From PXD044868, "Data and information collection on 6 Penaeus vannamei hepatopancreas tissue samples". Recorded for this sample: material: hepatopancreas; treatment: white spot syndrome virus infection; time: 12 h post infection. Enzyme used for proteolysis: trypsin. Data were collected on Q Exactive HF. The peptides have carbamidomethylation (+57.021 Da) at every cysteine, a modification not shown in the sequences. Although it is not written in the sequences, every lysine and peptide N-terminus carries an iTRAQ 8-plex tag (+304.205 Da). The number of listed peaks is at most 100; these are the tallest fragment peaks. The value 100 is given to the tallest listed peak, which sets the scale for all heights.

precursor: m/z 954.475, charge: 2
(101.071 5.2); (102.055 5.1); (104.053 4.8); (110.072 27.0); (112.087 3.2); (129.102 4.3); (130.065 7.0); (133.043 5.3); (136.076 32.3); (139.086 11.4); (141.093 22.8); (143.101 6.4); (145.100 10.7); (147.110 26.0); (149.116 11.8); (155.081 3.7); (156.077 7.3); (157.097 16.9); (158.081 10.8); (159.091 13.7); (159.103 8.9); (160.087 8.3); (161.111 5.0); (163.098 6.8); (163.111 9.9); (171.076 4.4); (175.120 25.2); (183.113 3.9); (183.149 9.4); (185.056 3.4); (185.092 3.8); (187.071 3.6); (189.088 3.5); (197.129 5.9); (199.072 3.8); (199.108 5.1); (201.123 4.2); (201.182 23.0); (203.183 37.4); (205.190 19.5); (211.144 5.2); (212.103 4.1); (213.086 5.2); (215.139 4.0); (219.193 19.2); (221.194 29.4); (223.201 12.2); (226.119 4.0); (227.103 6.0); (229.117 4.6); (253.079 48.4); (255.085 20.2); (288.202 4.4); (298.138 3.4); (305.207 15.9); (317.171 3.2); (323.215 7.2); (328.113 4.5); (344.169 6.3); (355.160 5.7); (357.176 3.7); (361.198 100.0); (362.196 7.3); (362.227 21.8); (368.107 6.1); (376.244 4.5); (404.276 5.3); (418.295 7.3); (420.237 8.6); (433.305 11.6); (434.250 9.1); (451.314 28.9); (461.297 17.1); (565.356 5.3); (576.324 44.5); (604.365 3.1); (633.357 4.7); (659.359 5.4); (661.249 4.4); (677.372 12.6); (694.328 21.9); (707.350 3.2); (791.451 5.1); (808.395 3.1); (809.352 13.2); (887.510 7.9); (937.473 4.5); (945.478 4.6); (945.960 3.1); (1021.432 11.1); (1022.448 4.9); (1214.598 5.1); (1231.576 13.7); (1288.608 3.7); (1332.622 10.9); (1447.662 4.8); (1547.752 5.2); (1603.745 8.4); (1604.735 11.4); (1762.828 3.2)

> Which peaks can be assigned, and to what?
112.087 [immonium R-NH3], 159.091 [immonium W], 175.120 [y1+], 328.113 [PDD internal], 344.169 [y2-NH3+], 361.198 [y2+], 362.227 [b1+], 433.305 [a2+], 461.297 [b2+], 576.324 [b3+], 659.359 [b4-H2O+], 677.372 [b4+], 694.328 [y5+], 809.352 [y6+], 887.510 [b6+], 945.478 [parent-H2O++], 945.960 [parent-NH3++], 1021.432 [y8+], 1214.598 [b9+], 1231.576 [y10+], 1332.622 [y11+], 1447.662 [y12+], 1547.752 [b12+]

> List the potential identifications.
GVDTPLPDDAFDWR
Confidence: almost certain, 99%
Other possibilities: -

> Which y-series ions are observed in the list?
y1, y2, y5, y6, y8, y10, y11 and y12.